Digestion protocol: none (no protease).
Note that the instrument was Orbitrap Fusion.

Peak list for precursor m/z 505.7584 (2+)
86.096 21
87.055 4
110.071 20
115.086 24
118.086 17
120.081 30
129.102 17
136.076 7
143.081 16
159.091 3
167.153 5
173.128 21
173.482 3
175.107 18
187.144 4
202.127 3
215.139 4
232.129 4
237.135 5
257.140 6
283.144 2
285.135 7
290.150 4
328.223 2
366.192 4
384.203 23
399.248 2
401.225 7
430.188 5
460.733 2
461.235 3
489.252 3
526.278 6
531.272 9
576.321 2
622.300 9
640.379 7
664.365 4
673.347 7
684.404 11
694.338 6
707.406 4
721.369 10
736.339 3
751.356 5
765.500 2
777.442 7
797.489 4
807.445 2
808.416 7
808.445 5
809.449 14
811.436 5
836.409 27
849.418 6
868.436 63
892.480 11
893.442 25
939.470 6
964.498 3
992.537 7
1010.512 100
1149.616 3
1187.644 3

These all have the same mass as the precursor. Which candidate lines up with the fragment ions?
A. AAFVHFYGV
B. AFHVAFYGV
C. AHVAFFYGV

A. Compare the matched b and y ions: 11 for A, 7 for B and 7 for C.

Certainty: 99%
Peak labels:
110.071: immonium H
115.086: a2
118.086: y1
120.081: immonium F
136.076: immonium Y
143.081: b2
175.107: y2
237.135: int. VH
257.140: int. HF-CO
285.135: int. HF
290.150: b3
384.203: int. FVH
526.278: b5
531.272: int. FVHF
622.300: y5
673.347: b6
721.369: y6
808.416: a7
836.409: b7
868.436: y7
939.470: y8
1010.512: precursor